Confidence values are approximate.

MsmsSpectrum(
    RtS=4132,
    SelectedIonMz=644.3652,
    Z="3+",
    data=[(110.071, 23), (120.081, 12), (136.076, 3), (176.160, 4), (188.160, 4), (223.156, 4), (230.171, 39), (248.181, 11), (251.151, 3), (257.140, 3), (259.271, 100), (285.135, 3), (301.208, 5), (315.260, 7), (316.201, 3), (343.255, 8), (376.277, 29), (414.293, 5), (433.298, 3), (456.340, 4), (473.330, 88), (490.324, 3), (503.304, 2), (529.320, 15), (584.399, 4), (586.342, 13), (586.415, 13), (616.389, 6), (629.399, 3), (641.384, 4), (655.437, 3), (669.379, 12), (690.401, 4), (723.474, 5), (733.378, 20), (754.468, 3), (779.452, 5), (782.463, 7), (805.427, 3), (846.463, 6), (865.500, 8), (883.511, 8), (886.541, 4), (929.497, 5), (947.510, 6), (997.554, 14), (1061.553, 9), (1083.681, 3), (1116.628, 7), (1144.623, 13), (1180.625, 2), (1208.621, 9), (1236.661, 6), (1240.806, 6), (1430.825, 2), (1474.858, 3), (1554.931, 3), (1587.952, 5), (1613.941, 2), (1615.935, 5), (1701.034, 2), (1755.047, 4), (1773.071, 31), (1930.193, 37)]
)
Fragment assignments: 110.071 (immonium H) | 120.081 (immonium F) | 230.171 (tag ion) | 301.208 (b1) | 376.277 (y1) | 414.293 (b2) | 473.330 (y2) | 529.320 (b3) | 586.342 (b4) | 586.415 (y3) | 669.379 (b5-CH4SO) | 723.474 (y4) | 733.378 (b5) | 782.463 (b6-CH4SO) | 846.463 (b6) | 883.511 (b7-CH4SO) | 929.497 (b7-H2O) | 947.510 (b7) | 997.554 (b8-CH4SO) | 1061.553 (b8) | 1144.623 (b9-CH4SO) | 1180.625 (a9) | 1208.621 (b9)
Interpretation: (tmt)-AIDGM(ox)ITNFHLPK(tmt)
Match probability: 0.99
Chemical formula: C82[13C]8H145N19[15N]2O23S
Calculated mass: 1930.0752 Da
Error: -0.7 ppm
Share of listed intensity explained: 52%
Cleavages seen: 12 of 12
Measured neutral mass: 1930.074 Da
Stretches of unproven order: none
Another precursor seems to contribute: (tmt)-IIQALK(tmt)DQADK(tmt), charge 3, m/z 644.07; its peaks: 456.340 (b2) | 584.399 (b3) | 655.437 (b4) | 690.401 (y4) | 805.427 (y5) | 1240.806 (b7) | 1474.858 (y9) | 1554.931 (b10) | 1587.952 (y10)

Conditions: This one is from Bacillus subtilis PY79. Sample details: strain: PY79; material: mature spores; extract: high pH reversed-phase peptide fraction; fraction: 6. enzyme=trypsin. Source instrument: Orbitrap Fusion.